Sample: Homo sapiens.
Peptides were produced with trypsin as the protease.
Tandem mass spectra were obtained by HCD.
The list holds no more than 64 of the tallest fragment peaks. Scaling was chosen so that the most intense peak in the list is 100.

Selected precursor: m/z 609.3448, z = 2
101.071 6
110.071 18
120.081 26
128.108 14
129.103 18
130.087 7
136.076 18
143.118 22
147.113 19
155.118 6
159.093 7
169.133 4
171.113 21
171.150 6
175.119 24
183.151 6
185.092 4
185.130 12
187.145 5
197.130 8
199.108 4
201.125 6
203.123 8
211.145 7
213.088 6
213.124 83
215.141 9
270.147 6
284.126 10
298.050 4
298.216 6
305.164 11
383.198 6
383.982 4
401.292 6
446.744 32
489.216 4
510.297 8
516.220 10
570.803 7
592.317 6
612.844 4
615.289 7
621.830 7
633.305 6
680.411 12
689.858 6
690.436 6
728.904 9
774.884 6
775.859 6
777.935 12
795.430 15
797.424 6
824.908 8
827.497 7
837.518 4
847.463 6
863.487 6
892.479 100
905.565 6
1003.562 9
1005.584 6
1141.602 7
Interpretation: (+42.01)-LGIPDAVSYIK (0.99)
Calculated monoisotopic mass: 1216.6703 Da
Bonds covered: 5 of 10
Protein's organism: Homo sapiens
Precursor neutral mass: 1216.675 Da
Residues the ladder does not order: L1-G2, P4-V7, Y9-I10
Peak assignments: 892.479 [y8], 213.124 [b2], 446.744 [y8++], 143.118 [int(GI-CO)], 171.113 [int(GI)], 147.113 [y1], 129.103 [y1-H2O], 136.076 [immonium Y], 795.430 [b8], 128.108 [a1], 185.130 [a2], 284.126 [int(PDA)], 510.297 [y4], 211.145 [int(IP)], 130.087 [y1-NH3], 213.088 [int(PD)], 298.216 [a3], 183.151 [int(IP-CO)], 185.092 [int(PD-CO)]